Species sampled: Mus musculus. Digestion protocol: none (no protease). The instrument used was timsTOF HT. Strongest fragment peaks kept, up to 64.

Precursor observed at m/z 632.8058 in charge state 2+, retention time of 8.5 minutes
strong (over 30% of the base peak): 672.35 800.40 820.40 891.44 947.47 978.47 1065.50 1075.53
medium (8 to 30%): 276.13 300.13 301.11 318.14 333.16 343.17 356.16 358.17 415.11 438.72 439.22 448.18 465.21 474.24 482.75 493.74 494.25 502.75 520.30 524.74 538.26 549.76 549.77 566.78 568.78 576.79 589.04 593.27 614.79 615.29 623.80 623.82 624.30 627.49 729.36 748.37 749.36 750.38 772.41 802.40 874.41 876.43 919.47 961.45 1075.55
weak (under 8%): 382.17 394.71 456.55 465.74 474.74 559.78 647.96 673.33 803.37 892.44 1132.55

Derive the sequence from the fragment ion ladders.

Since the precursor at m/z 632.8058 has charge 2+, its neutral mass is 1263.597 Da.

y ladder (C-terminus first), start = water + proton (19.018):
y ion 318.14: +299.12 = a gap, not read here
y ion 465.21: +147.07 = F
y ion 593.27: +128.06 = a gap that may be Q, or A + G (this step gives no order)
y ion 749.36: +156.09 = R
y ion 820.40: +71.04 = A
y ion 891.44: +71.04 = A
y ion 978.47: +87.03 = S
y ion 1065.50: +87.03 = S
Last y -> MH+ (whole peptide): 199.10 = a gap that may be A + Q (this step gives no order)

b ions in order from the N-terminus, measured from a proton (1.007):
b ion 672.35: +671.34 = a gap, not read here
b ion 729.36: +57.01 = G
b ion 800.40: +71.04 = A
b ion 947.47: +147.07 = F
b ion 1075.53: +128.06 = Q
b ion 1132.55: +57.02 = G
The gap from the last b ion to the whole peptide (MH+, less water) is 114.04, which corresponds to N

Reading, N- to C-terminus: <gap 199.10>SSAARGAFQGN (unresolved stretches are given as masses).

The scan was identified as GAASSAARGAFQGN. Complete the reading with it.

GAA accounts for the 199.10 gap (calc. 199.096).
Its calculated mass is 1263.596 Da, and the precursor gives 1263.597.

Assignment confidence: 99%
Peak labels:
- int FQ, 276.13
- y3-NH3, 301.11
- y3, 318.14
- int FQG, 333.16
- b5-H2O, 356.16
- y4-NH3, 448.18
- y4, 465.21
- b11 2+, 474.24
- y11-NH3 2+, 524.74
- b12 2+, 538.26
- y12-H2O 2+, 559.78
- b13 2+, 566.78
- y12 2+, 568.78
- y6, 593.27
- p-H2O 2+, 623.80
- p-NH3 2+, 624.30
- b8, 672.35
- b9, 729.36
- y7, 749.36
- a10, 772.41
- b10, 800.40
- y8-NH3, 803.37
- y8, 820.40
- y9-NH3, 874.41
- y9, 891.44
- b11, 947.47
- y10-NH3, 961.45
- y10, 978.47
- y11, 1065.50
- b12, 1075.53
- b13, 1132.55